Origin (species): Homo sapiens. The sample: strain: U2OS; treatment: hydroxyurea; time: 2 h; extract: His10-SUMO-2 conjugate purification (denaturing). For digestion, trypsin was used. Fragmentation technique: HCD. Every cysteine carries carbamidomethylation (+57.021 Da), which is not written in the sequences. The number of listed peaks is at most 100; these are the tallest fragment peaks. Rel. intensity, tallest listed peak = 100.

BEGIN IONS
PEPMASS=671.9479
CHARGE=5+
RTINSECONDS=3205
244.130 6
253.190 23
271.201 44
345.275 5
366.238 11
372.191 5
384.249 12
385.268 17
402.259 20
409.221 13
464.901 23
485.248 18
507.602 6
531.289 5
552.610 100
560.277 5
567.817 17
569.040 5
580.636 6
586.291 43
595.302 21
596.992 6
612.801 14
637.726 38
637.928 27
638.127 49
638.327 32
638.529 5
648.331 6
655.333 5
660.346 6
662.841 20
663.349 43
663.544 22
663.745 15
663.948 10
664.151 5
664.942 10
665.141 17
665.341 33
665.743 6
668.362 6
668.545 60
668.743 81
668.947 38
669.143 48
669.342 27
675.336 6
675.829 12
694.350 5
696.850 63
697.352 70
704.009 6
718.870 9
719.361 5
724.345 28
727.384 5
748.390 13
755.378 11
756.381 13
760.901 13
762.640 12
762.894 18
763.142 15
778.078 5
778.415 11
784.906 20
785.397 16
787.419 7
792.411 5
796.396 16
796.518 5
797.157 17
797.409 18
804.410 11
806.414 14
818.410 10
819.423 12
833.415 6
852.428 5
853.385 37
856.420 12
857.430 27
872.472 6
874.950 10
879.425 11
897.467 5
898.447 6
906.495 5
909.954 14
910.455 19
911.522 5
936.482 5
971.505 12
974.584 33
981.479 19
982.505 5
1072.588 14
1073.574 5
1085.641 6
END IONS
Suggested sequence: [Carbamyl]-KHELLNSTREDLQLDKPASGVKEEWYAR
Est. probability: 0.90
Alternative assignments: -
Chemical formula: C146H231N43O48
Precursor error: +2.2 ppm
Share of listed intensity explained: 46%
Backbone bonds with an ion: 14 of 27
Protein: General transcription factor II-I (GTF2I, P78347)
Observed mass: 3354.703 Da
Explained peaks:
244.130,int(SGV)
409.221,y3
464.901,y12+++
507.602,y13+++
560.277,y9-H2O++
595.302,y4
612.801,y10++
637.726,y27^5
637.928,y27^5 M+1
638.127,y27^5 M+2
638.327,y27^5 M+3
648.331,y11++
655.333,b16+++
668.545,precursor-NH3^5
668.743,precursor-NH3^5 M+1
668.947,precursor-NH3^5 M+2
669.143,precursor-NH3^5 M+3
675.336,b11-NH3++
696.850,y12++
697.352,y12++ M+1
724.345,y5
760.901,y13++
778.415,b6
792.411,b21+++
797.409,y20+++
804.410,b13++
818.410,y14++
852.428,b14-NH3++
853.385,y6
874.950,y15++
909.954,b15-NH3++
910.455,b15-NH3++ M+1
981.479,y7
982.505,b16++